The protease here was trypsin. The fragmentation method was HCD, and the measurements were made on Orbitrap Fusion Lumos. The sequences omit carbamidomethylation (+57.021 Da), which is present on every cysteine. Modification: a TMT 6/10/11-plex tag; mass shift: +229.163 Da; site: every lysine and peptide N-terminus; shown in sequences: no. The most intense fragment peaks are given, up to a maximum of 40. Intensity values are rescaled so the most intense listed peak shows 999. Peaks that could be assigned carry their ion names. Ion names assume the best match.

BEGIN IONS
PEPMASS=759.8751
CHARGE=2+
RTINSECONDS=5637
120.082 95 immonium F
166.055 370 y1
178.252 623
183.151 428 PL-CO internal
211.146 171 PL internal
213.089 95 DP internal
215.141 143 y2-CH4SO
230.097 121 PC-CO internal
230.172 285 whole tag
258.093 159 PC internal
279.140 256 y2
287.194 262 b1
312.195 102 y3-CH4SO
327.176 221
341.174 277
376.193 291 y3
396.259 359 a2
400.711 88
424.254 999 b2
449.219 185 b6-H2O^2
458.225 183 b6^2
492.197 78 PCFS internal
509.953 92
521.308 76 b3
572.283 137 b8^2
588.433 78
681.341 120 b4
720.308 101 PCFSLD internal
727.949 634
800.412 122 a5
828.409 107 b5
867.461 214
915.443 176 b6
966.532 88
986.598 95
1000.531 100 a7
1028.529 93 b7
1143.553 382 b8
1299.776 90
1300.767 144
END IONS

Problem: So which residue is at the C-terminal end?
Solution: That is methionine (M).

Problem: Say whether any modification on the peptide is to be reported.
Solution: Yes. Present: oxidation on M11.

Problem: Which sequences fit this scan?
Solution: GHPCFSLDPLM(+15.99)
Match probability: 99%